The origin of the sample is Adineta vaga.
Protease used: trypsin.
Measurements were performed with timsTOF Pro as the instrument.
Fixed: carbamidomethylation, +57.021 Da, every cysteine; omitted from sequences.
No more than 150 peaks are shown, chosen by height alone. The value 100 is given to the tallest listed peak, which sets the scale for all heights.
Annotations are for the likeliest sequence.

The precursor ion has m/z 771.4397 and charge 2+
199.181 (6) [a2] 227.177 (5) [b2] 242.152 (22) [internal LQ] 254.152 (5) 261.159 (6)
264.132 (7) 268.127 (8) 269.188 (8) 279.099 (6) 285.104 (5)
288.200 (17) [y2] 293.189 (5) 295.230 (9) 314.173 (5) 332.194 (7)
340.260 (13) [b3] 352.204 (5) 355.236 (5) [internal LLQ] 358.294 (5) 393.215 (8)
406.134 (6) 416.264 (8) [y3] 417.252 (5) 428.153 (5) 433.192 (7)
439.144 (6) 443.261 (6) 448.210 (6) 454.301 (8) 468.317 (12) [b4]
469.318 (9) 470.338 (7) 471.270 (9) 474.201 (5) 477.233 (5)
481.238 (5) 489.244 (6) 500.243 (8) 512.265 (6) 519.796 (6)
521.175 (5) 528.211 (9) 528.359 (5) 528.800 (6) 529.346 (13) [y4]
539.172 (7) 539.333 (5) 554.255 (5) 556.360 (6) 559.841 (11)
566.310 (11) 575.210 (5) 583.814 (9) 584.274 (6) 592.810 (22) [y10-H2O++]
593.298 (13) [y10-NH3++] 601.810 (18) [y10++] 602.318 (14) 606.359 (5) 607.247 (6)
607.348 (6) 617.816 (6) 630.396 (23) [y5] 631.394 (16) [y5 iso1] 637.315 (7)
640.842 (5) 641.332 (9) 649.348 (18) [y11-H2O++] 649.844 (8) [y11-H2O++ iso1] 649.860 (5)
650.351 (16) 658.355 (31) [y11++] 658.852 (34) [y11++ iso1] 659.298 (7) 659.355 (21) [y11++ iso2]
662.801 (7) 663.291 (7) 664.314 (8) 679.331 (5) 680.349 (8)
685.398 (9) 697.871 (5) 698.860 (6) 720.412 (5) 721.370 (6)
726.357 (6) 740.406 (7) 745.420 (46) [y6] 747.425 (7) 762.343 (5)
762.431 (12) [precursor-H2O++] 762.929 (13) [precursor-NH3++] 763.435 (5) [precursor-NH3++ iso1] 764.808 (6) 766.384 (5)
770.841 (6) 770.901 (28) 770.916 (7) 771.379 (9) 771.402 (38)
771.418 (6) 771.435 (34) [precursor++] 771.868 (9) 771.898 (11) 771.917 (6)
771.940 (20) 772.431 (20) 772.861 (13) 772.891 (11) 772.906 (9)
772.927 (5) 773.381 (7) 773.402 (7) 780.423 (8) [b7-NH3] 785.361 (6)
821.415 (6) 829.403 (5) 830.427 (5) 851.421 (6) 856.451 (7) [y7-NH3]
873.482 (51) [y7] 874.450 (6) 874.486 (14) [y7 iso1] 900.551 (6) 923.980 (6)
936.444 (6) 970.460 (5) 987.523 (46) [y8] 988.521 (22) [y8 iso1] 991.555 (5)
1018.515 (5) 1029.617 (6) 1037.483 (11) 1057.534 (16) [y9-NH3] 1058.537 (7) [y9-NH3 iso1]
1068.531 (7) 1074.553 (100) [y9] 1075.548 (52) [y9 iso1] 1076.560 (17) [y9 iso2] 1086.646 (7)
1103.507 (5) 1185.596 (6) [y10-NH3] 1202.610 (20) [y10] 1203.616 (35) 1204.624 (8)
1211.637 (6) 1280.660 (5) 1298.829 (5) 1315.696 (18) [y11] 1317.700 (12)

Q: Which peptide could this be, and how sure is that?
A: LLLQSNQDTLQLR
ID confidence: 0.99

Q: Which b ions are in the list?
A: b2, b3 and b4.

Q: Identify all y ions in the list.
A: y2, y3, y4, y5, y6, y7, y8, y9, y10 and y11.

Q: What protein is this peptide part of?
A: Uncharacterized protein (XAT740_LOCUS49164, A0A816BLI2, Adineta ricciae), residues 331 to 343 (other genes whose proteins hold it: 7).